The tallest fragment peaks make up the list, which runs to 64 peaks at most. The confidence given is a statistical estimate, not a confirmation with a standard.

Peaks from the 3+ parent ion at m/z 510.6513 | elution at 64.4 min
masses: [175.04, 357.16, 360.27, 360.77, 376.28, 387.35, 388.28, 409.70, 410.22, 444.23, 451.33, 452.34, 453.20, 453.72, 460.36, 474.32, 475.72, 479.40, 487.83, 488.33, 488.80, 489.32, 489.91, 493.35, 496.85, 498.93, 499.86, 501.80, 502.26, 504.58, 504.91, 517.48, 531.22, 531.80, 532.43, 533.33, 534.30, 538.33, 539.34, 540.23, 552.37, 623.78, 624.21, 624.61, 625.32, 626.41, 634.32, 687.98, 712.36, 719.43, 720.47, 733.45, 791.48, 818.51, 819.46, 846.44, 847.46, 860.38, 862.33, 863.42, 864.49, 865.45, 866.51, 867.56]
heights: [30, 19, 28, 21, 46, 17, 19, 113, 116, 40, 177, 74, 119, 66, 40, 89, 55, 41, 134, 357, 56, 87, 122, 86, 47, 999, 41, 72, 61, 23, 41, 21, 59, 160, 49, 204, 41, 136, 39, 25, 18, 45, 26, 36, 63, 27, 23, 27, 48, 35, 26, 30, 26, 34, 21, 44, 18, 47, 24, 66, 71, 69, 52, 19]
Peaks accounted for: b5 2+ = 410.22 | y1 = 451.33 | y1 M+1 = 452.34 | b6 2+ = 453.20 | b7-H2O 2+ = 487.83 | b2 = 493.35 | b8-H2O 2+ or b8-NH3 2+ = 531.80 | y2 = 538.33 | y2 M+1 = 539.34 | y3 = 625.32 | y3 M+1 = 626.41 | y4 = 712.36 | b4 = 719.43 | b5 = 818.51 | b5 M+1 = 819.46
Plausible peptides:
1) [TMTpro]-TSLLVSSSK[TMTpro] (90%)
Modified residues: a TMTpro tag on the N-terminus and a TMTpro tag on K9
Formula: C55[13C]14H122N12[15N]4O21
Share of listed intensity explained: 26%
Cleavages seen: 6 of 8
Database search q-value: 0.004
From protein: Putative esterase (KY5_4460, A0A291QD22)
Residues: 309-317
Species: Streptomyces formicae
Order taken from the database: T1-S2

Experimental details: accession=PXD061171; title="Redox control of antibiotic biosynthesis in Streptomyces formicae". Organism of origin: Streptomyces formicae. Sample details: material: whole-cell biomass; medium: SFM agar; time: 5 days growth. The sample was digested using trypsin. Fragmentation was carried out by CID, with Orbitrap Eclipse as the instrument. MS2 resolution: low (0.5 m/z tolerance).